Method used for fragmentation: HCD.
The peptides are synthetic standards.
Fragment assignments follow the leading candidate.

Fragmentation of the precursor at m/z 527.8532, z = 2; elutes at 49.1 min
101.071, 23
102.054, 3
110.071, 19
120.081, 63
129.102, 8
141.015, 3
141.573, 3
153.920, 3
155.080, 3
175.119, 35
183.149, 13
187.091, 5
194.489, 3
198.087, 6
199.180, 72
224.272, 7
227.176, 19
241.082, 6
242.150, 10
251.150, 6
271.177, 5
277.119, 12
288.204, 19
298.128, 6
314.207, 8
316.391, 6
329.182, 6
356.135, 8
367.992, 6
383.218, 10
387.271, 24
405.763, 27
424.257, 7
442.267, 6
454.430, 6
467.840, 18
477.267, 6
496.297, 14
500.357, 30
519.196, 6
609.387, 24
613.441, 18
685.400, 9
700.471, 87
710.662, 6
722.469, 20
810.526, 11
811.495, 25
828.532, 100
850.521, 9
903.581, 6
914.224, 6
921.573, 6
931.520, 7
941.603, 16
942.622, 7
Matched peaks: 175.119 -> y1+ | 288.204 -> y2+ | 387.271 -> y3+ | 500.357 -> y4+ | 613.441 -> y5+ | 700.471 -> y6+ | 828.532 -> y7+ | 227.176 -> b2+ | 442.267 -> b4+ | 271.177 -> y2-NH3+ | 810.526 -> y7-H2O+ | 405.763 -> y7-H2O++ | 424.257 -> b4-H2O+ | 199.180 -> a2+ | 242.150 -> int(LQ) | 314.207 -> int(SLL) | 329.182 -> int(LQS) | 101.071 -> Imm-Q
Call: LLQSLLVLR
How sure: 99%
Other contenders: none in contention
PTMs: none
Calculated mass: 1053.6910 Da
Matched intensity: 57%
Neutral mass: 1053.692 Da
Stretches of unproven order: none